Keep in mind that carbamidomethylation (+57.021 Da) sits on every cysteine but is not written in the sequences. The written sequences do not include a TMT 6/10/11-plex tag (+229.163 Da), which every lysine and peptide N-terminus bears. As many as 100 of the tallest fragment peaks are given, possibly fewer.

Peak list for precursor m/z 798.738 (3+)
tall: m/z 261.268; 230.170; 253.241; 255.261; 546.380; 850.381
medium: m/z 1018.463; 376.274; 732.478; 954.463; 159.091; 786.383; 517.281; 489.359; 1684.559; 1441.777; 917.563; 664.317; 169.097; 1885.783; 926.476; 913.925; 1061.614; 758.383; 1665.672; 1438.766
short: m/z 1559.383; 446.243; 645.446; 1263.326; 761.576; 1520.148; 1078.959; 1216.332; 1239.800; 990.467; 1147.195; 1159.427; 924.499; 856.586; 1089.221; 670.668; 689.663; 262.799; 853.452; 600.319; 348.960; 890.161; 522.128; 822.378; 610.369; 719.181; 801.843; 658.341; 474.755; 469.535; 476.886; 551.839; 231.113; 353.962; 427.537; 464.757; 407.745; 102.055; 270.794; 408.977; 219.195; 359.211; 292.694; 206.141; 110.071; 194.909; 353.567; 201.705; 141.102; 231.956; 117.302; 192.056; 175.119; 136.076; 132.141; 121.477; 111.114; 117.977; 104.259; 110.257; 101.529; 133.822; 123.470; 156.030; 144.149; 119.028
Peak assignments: 376.274 y1 | 489.359 y2 | 546.380 y3 | 645.446 y4 | 732.478 y5 | 917.563 y7 | 1061.614 y9 | 359.211 b1 | 446.243 b2 | 517.281 b3 | 664.317 b4 | 850.381 b6 | 1018.463 b8 | 600.319 b4-64 | 786.383 b6-64 | 990.467 a8 | 102.055 immonium E | 159.091 immonium W | 230.170 whole tag
First choice: ESAM(+15.99)GEPAWEGSGQSVGLK - very strong
Modified residues: oxidation on M4
Molecular formula: C97[13C]8H166N24[15N]2O35S
Share of listed intensity explained: 38%
Backbone bonds with an ion: 13 of 18
Residues the ladder does not order: G5-E6, P7-A8, W9-E10, G11-S12, G13-Q14

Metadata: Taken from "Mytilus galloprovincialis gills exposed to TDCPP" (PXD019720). Organism(s): Mytilus galloprovincialis. Sample conditions: run type: fraction series; material: gills; mixed conditions: control, solvent control (acetone) and TDCPP 10 µg/L at 7 and 28 days; extract: high pH reversed-phase peptide fraction; fraction: fraction 4. Digested with trypsin. Data acquired on LTQ Orbitrap Elite.